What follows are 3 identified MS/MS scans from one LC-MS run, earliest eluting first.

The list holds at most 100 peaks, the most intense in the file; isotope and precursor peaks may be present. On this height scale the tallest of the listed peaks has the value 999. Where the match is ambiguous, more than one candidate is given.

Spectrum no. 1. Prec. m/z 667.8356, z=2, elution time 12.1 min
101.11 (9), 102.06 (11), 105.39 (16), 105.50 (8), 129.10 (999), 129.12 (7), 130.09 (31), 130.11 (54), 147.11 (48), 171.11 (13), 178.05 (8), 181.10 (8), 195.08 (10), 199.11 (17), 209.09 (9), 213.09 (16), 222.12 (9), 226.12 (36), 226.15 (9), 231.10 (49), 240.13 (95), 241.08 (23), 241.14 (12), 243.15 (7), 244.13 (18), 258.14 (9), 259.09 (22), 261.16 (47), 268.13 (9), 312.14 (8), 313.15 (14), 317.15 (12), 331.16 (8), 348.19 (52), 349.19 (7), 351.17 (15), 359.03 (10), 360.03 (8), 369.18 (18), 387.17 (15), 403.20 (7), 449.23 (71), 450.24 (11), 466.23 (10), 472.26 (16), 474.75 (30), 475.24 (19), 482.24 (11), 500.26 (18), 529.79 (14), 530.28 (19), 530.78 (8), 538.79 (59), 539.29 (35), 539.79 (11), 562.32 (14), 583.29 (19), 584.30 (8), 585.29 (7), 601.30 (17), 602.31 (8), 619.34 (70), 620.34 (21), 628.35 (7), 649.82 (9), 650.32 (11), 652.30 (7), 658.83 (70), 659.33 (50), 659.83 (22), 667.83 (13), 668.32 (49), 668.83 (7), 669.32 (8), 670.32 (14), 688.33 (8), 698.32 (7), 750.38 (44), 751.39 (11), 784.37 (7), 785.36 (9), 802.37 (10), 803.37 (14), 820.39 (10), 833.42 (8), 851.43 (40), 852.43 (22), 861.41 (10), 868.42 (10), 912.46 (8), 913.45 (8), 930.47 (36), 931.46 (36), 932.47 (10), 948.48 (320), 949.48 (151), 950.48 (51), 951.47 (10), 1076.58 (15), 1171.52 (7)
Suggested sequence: EEKPTMGLTSNK [0.99]
Formula: C55H95N15O21S
Intensity explained: 84%
From protein: Uncharacterized protein (CHLRE_09g393954v5, A8J098)
Taxon: Chlamydomonas reinhardtii
Assigned peaks: 101.11 [imm. K], 102.06 [a1], 129.10 [y1-H2O], 130.09 [y1-NH3], 130.11 [y1-H2O iso1], 147.11 [y1], 171.11 [GL internal], 181.10 [PT-H2O internal], 199.11 [PT internal], 226.15 [KP internal], 231.10 [a2], 240.13 [EK-H2O internal], 241.08 [b2-H2O], 241.14 [EK-H2O internal iso1], 243.15 [y2-H2O], 244.13 [y2-NH3], 258.14 [EK internal], 259.09 [b2], 261.16 [y2], 331.16 [y3-NH3], 348.19 [y3], 349.19 [y3 iso1], 369.18 [b3-H2O], 403.20 [TMGL internal], 449.23 [y4], 450.24 [y4 iso1], 466.23 [b4-H2O], 474.75 [y9++], 475.24 [y9++ iso1], 529.79 [y10-H2O++], 530.28 [y10-NH3++], 530.78 [y10-NH3++ iso1], 538.79 [y10++], 539.29 [y10++ iso1], 539.79 [y10++ iso2], 562.32 [y5], 601.30 [PTMGLT internal], 602.31 [PTMGLT internal iso1], 619.34 [y6], 620.34 [y6 iso1], 658.83 [prec-H2O++], 659.33 [prec-H2O++ iso1], 659.83 [prec-H2O++ iso2], 667.83 [prec++], 698.32 [b6-H2O], 750.38 [y7], 751.39 [y7 iso1], 833.42 [y8-H2O], 851.43 [y8], 852.43 [y8 iso1], 868.42 [b8-H2O], 930.47 [y9-H2O], 948.48 [y9], 949.48 [y9 iso1], 950.48 [y9 iso2], 1076.58 [y10]

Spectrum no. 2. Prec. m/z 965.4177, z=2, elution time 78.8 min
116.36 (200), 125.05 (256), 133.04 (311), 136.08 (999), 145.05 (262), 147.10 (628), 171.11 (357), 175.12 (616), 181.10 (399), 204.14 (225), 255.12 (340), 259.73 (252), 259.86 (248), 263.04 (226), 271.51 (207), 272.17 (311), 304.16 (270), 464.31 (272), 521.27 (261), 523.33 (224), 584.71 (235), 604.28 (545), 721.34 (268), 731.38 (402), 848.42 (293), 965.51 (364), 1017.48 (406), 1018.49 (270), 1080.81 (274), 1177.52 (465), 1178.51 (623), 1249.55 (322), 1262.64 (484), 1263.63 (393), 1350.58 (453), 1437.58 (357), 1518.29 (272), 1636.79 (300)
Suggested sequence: VAYC(+57.02)STAC(+57.02)QVADWNER [0.90]
Formula: C80H120N24O28S2
Intensity explained: 31%
From protein: MYND-type domain-containing protein (CHLRE_02g087000v5, A0A2K3E0Z5)
Taxon: Chlamydomonas reinhardtii
Assigned peaks: 133.04 [imm. C(cam)], 136.08 [imm. Y], 171.11 [b2], 175.12 [y1], 304.16 [y2], 604.28 [y4], 1017.48 [y8], 1018.49 [y8 iso1], 1177.52 [y9]

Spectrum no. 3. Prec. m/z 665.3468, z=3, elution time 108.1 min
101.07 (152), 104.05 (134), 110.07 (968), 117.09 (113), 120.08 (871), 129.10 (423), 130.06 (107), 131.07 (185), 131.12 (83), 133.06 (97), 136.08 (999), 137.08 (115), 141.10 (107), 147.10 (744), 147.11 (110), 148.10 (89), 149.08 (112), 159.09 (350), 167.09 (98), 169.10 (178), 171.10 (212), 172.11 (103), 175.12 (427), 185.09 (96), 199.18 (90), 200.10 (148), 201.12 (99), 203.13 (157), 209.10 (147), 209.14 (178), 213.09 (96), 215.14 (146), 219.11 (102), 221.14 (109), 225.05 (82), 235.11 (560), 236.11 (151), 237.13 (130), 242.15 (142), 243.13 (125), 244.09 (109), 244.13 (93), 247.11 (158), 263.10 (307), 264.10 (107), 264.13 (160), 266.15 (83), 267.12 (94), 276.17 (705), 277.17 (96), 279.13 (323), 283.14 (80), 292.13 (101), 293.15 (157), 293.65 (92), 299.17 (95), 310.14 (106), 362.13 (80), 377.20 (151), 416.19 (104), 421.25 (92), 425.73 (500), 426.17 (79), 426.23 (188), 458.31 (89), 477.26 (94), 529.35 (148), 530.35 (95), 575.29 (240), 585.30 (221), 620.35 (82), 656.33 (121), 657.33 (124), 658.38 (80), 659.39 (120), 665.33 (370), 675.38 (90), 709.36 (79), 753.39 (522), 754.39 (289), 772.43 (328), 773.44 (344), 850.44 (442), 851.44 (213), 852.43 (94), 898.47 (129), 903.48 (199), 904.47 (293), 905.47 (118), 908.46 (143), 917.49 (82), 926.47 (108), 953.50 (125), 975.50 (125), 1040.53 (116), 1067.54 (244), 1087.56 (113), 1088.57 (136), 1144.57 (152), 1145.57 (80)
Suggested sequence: LIGHPSSFSFAPPAPPDTR [0.99]
Formula: C92H136N24O26
Intensity explained: 36%
From protein: Uncharacterized protein (CHLRE_04g228550v5, A0A2K3DUU5)
Taxon: Chlamydomonas reinhardtii
Assigned peaks: 110.07 [imm. H], 120.08 [imm. F], 175.12 [y1], 199.18 [a2], 266.15 [APP internal], 276.17 [y2], 277.17 [y2 iso1], 293.15 [y5++], 293.65 [y5++ iso1], 310.14 [PPD internal], 377.20 [y7++], 421.25 [b4], 425.73 [y8++], 426.23 [y8++ iso1], 585.30 [y5], 656.33 [y6], 753.39 [y7], 754.39 [y7 iso1], 850.44 [y8], 851.44 [y8 iso1], 903.48 [y9-H2O], 908.46 [b9-H2O], 926.47 [b9], 1144.57 [b11], 1145.57 [b11 iso1]

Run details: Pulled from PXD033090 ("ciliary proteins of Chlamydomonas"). Organism: Chlamydomonas reinhardtii. Sample conditions: strain: 21gr (CC-1690, mt+); genotype: wild type; material: cilia. Proteins were proteolysed with trypsin. Fragmentation: HCD; instrument: Q Exactive HF.